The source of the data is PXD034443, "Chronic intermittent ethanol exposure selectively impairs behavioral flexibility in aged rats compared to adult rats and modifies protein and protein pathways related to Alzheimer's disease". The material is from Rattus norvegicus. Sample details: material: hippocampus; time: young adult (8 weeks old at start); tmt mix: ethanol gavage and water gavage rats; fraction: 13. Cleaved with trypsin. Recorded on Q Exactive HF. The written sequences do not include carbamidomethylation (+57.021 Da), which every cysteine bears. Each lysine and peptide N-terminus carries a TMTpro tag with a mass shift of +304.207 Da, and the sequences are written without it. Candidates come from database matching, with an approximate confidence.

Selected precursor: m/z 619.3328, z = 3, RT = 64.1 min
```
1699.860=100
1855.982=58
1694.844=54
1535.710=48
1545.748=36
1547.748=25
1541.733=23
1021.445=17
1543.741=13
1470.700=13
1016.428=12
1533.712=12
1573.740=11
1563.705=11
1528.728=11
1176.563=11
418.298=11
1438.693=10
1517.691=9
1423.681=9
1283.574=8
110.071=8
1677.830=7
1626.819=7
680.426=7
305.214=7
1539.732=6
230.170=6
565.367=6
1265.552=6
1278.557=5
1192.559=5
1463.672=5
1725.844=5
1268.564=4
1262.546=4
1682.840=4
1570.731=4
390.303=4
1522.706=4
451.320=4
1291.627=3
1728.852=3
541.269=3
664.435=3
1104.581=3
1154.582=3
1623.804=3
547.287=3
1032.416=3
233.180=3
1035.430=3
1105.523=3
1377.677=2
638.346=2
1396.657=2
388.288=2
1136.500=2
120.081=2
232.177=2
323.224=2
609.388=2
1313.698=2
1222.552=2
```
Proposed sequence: LFVSGACDASAK and a sodium ion in place of a proton (+21.982 Da), position not fixed by the fragments
Probability: 0.40
Precursor neutral mass: 1854.977 Da
Interpreted peaks: y1 at 451.320 | y3 at 609.388 | y4 at 680.426 | y8 at 1105.523 | y9 at 1192.559 | y10 at 1291.627 | y11 at 1438.693 | b1 at 418.298 | b2 at 565.367 | b3 at 664.435 | b8 at 1176.563 | a1 at 390.303 | prec at 1855.982 | Imm-F at 120.081 | cleaved tag at 305.214